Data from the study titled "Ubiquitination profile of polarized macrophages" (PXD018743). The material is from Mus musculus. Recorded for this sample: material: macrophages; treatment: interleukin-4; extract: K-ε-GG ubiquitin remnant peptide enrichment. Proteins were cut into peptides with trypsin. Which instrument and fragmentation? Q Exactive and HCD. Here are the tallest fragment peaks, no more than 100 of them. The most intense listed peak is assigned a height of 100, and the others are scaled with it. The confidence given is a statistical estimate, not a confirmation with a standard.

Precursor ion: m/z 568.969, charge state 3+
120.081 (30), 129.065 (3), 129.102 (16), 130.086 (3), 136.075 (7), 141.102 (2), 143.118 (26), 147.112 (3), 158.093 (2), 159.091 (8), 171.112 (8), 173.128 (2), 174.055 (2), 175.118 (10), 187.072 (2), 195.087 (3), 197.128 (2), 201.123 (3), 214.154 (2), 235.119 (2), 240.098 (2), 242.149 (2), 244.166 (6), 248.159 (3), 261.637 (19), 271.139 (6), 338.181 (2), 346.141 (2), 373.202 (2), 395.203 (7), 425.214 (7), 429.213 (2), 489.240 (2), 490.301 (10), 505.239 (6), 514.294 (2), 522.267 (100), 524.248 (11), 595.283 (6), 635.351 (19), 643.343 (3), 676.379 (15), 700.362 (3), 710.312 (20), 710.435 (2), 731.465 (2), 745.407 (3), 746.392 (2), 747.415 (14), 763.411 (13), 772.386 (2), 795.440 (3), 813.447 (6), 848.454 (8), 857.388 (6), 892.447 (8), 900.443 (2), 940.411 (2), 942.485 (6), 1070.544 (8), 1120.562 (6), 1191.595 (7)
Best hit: GLTK[+114.0429]ADIEQLPSYR
Estimated confidence: 99%
Mods: a diglycine remnant of ubiquitin on K4
Calculated mass: 1703.8842 Da
Explained intensity: 57%
Bond coverage: 11 of 13
Precursor neutral mass: 1703.885 Da
Fragment annotation:
136.075 → Y immonium
143.118 → a2
158.093 → y1-NH3
171.112 → b2
175.118 → y1
187.072 → int. AD
214.154 → int. QL-CO
242.149 → int. QL
244.166 → a3
261.637 → y4++
338.181 → y2
373.202 → y6-H2O++
425.214 → y3
505.239 → y4-NH3
514.294 → b4
522.267 → y4
635.351 → y5
700.362 → b6
763.411 → y6
795.440 → b7-H2O
813.447 → b7
892.447 → y7
942.485 → b8
1070.544 → b9
1120.562 → y9
1191.595 → y10